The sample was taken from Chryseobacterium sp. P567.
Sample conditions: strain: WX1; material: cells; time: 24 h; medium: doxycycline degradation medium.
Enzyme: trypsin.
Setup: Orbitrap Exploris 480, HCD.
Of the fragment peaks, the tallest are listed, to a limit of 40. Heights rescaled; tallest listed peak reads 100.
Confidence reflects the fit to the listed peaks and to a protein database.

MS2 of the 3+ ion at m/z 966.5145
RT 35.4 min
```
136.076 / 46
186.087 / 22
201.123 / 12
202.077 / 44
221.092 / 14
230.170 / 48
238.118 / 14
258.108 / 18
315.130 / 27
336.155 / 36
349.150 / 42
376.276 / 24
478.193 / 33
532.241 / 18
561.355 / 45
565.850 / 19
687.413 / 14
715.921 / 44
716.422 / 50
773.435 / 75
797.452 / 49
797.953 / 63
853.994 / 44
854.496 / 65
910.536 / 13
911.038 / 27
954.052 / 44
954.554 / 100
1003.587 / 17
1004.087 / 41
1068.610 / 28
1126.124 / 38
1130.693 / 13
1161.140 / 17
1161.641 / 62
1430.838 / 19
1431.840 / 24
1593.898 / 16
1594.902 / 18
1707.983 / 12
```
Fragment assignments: 376.276 is y1 +K[+229.1629], 561.355 is y3 +NA, 773.435 is y5 +PD, 1130.693 is y6 +K[+229.1629], 565.850 is y6^2+, 687.413 is y9^2+ +GSV, 1430.838 is y10 +G, 715.921 is y10^2+, 1593.898 is y11 +Y, 797.452 is y11^2+, 853.994 is y12^2+ +L, 910.536 is y13^2+ +I, 954.052 is y14^2+ +S, 1003.587 is y15^2+ +V, 1161.140 is y18^2+ +ADE, 221.092 is b2 +YG, 349.150 is b3 +Q, 478.193 is b4 +E, 186.087 is internal-GQ, 201.123 is internal-SI, 258.108 is internal-QE, 315.130 is internal-GQE, 136.076 is Imm-Y, 230.170 is tag ion, 716.422 is y10^2+ isotope, 797.953 is y11^2+ isotope, 854.496 is y12^2+ isotope, 911.038 is y13^2+ isotope, 954.554 is y14^2+ isotope, 1431.840 is y10 isotope, 1594.902 is y11 isotope
Call: YGQEVADEVSILYGGSVK[+229.1629]PDNAK[+229.1629]
Reliability: firm
Competing matches: -
Modified residues: a TMT 6/10/11-plex tag on K18 and a TMT 6/10/11-plex tag on K23; Calculated mass: 2896.5224 Da; Precursor mass error: -0.3 ppm; Cleavages seen: 15 of 22; Order not fixed by the main ion series: Y1-G2, A6-E8, G15-V17, P19-D20, N21-A22